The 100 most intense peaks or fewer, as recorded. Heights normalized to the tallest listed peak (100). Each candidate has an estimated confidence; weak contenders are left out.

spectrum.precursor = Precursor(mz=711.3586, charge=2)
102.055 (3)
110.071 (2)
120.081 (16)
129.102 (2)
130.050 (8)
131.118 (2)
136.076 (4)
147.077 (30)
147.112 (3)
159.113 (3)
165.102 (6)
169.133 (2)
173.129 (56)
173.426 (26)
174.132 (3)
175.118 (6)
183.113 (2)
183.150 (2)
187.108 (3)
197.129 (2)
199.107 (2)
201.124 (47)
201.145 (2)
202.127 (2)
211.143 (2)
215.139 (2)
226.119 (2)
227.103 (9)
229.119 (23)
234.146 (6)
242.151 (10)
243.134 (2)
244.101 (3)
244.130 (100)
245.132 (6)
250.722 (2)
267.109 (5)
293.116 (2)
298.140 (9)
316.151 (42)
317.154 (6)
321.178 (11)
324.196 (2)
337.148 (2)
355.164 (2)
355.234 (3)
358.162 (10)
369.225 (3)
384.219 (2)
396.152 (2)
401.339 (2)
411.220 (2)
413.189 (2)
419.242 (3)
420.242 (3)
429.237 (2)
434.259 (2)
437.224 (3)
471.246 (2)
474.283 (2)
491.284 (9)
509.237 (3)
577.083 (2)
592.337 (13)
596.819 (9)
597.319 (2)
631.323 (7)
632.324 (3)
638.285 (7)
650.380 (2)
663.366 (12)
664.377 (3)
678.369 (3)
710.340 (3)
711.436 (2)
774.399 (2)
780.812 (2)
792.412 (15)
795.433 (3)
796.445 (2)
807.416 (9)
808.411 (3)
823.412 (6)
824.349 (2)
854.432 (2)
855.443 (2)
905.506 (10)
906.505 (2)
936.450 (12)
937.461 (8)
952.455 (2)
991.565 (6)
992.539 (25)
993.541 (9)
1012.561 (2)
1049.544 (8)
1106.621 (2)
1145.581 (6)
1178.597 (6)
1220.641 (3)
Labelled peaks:
  147.077 y1 +Q
  244.130 y2 +P
  242.151 b2 +LQ
  355.234 b3 +L
  678.369 b5 +WH
  807.416 b6 +E
  936.450 b7 +E
  1049.544 b8 +L
  1178.597 b9 +E
  130.050 y1-NH3
  226.119 y2-H2O
  227.103 y2-NH3
  355.164 y3-H2O
  650.380 a5
  396.152 internal-HEE
  509.237 internal-HEEL
  102.055 E immonium
  110.071 H immonium
  245.132 y2 13C
  937.461 b7 13C
Putative IDs:
- LQLWHEELEPQ (95%)
Molecular formula: C65H96N16O20
Calculated mass: 1420.6987 Da
Explained intensity: 30%
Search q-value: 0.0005
Precursor neutral mass: 1420.703 Da

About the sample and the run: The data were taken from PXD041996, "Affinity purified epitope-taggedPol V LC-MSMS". The sample was sourced from Arabidopsis thaliana. RNA polymerase V was affinity purified from an Arabidopsis thaliana T87 cell line stably expressing FLAG-tagged NRPE1 and analysed by LC-MS/MS to confirm its subunit composition, supporting a cryo-EM structure of the Pol V elongation complex bound to KTF1. A single run was acquired. Conditions of this sample: strain: T87 cell line; material: cultured cells; genotype: stably expressing 3xFLAG-10xHis-NRPE1 and GFP; extract: anti-FLAG affinity purified Pol V complex; medium: JPL3 medium. Cleavage enzyme: trypsin. Setup: Q Exactive, HCD.